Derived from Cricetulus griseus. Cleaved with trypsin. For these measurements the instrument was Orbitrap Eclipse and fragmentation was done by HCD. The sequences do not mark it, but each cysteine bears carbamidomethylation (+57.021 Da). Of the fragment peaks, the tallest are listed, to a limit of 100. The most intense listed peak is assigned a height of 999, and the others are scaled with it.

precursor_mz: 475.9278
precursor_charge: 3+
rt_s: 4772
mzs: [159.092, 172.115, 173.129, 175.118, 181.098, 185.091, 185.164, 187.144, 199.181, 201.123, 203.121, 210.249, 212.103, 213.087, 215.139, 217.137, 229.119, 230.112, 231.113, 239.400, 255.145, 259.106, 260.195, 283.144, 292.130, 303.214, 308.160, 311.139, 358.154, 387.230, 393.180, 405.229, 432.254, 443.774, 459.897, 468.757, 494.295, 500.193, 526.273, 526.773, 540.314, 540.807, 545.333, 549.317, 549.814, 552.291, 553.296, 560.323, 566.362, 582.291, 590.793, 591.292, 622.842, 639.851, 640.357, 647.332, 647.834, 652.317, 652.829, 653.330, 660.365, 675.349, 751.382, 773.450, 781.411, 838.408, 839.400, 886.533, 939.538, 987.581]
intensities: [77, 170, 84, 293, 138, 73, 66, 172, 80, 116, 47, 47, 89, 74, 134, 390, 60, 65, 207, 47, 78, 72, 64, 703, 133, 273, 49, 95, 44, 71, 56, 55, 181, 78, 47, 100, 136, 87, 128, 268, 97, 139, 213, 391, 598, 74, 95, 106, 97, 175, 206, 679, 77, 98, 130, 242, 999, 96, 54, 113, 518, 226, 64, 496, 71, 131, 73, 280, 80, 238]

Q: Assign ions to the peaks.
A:
175.118 → y1 +R
303.214 → y2 +K
432.254 → y3 +E
545.333 → y4 +L
660.365 → y5 +D
773.450 → y6 +L
387.230 → y6 2+
886.533 → y7 +L
443.774 → y7 2+
987.581 → y8 +T
494.295 → y8 2+
639.851 → y10 2+ +YQ
311.139 → b2 +FY
653.330 → b5 +QTL
549.317 → y9-H2O 2+
549.814 → y9-NH3 2+
283.144 → a2
640.357 → y10 2+ M+1

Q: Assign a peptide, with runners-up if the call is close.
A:
- FYQTLLDLEKR	99%

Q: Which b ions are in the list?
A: b2 and b5.

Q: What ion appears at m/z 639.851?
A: That peak, m/z 639.851, is y10 2+: the last 10 residues (YQTLLDLEKR), charge 2+.